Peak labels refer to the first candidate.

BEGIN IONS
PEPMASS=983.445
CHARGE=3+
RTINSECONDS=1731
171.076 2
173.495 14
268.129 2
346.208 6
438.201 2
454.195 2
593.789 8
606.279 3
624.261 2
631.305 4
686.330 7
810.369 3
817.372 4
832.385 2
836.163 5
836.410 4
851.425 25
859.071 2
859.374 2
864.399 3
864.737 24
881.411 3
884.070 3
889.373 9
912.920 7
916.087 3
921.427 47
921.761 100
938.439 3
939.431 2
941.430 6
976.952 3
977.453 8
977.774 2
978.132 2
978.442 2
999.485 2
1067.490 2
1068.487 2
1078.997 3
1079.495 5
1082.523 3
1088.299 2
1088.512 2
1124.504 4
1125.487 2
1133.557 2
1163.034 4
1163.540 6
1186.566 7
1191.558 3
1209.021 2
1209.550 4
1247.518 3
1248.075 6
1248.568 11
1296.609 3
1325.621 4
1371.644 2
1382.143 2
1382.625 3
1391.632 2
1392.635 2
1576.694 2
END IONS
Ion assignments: y4 at 346.208 | y7 at 631.305 | y9 at 817.372 | y13 at 1186.566 | y13^2+ at 593.789 | y15 at 1371.644 | y15^2+ at 686.330 | y19^2+ at 864.399 | y20^2+ at 912.920 | y21^2+ at 941.430 | y22^2+ at 976.952 | y24^2+ at 1078.997 | y26^2+ at 1163.034 | y27^2+ at 1191.558 | y28^2+ at 1248.075 | y29^2+ at 1296.609 | y31^3+ at 921.427 | b5 at 454.195 | b7 at 624.261 | b12 at 1067.490 | b13 at 1124.504 | b16 at 1391.632 | y11-NH3 at 999.485 | b11-H2O at 978.442 | b32-H2O^2+ at 1392.635 | prec-H2O^3+ at 977.453 | prec-NH3^3+ at 977.774 | int P(+15.99)GP at 268.129 | int P(+15.99)GPP(+15.99)G at 438.201 | y31^3+ iso1 at 921.761 | b12 iso1 at 1068.487 | y24^2+ iso1 at 1079.495 | y26^2+ iso1 at 1163.540 | y28^2+ iso1 at 1248.568
Best candidate: GEP(+15.99)GPP(+15.99)GPAGFAGPP(+15.99)GADGQP(+15.99)GAKGEP(+15.99)GDAGAK (prob. 35%)

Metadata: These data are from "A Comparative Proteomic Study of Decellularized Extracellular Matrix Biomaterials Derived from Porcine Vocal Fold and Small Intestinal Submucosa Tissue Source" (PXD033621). The sample under study is from Sus scrofa. Recorded for this sample: material: small intestinal submucosa; treatment: decellularized (commercial). The protease here was trypsin. Instrument for these spectra: Orbitrap Fusion.